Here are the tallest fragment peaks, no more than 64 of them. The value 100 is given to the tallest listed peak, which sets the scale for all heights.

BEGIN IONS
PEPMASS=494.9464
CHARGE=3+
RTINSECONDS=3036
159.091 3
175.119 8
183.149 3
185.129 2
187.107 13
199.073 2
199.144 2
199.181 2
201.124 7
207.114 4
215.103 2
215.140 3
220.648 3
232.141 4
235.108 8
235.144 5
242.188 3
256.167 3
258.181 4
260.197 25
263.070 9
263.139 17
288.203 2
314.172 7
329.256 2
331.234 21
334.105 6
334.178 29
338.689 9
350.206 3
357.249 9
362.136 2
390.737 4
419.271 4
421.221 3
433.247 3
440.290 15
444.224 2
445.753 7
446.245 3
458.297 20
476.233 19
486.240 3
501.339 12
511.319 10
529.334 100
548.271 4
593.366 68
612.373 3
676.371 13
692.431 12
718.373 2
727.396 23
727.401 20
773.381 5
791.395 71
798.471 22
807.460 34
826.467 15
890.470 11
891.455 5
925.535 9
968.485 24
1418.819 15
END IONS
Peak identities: y2 at 260.197 | y3 at 331.234 | y5 at 593.366 | y6 at 692.431 | y7 at 807.460 | b2 at 258.181 | b3 at 357.249 | b4 at 458.297 | b5 at 529.334 | b6 at 676.371 | b6++ at 338.689 | b7 at 791.395 | b8 at 890.470 | y2-H2O at 242.188 | b4-H2O at 440.290 | b4-H2O++ at 220.648 | b5-H2O at 511.319 | b5-H2O++ at 256.167 | b6-CH4SO at 612.373 | b7-CH4SO at 727.396 | b7-H2O at 773.381 | b8-CH4SO at 826.467 | b9-CH4SO at 925.535 | a3 at 329.256 | a5 at 501.339 | internal AL at 185.129 | internal DV-CO at 187.107 | internal VV at 199.144 | internal TV at 201.124 | internal YA-CO at 207.114 | internal DV at 215.103 | internal YA at 235.108 | internal VY-CO at 235.144 | internal M[Oxidation]D at 263.070 | internal VY at 263.139 | internal DVV at 314.172 | internal AM[Oxidation]D at 334.105 | internal VYA at 334.178 | internal M[Oxidation]DV at 362.136 | internal VVYA at 433.247
Best candidate: K[Dimethyl]TVTAM[Oxidation]DVVYALK
How sure: probable, 85%
Other possibilities: none close
PTMs: dimethylation on K1 and oxidation on M6; Formula: C67H115N15O20S; Explained intensity: 79%; Cleavages seen: 9 of 12; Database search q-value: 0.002; Taxon: Homo sapiens

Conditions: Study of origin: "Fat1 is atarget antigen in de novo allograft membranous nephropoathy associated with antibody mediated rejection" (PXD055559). Sample source (organism): Homo sapiens. Sample details: material: kidney allograft glomeruli (laser-microdissected, FFPE). Proteolysis: trypsin. Acquired on Q Exactive.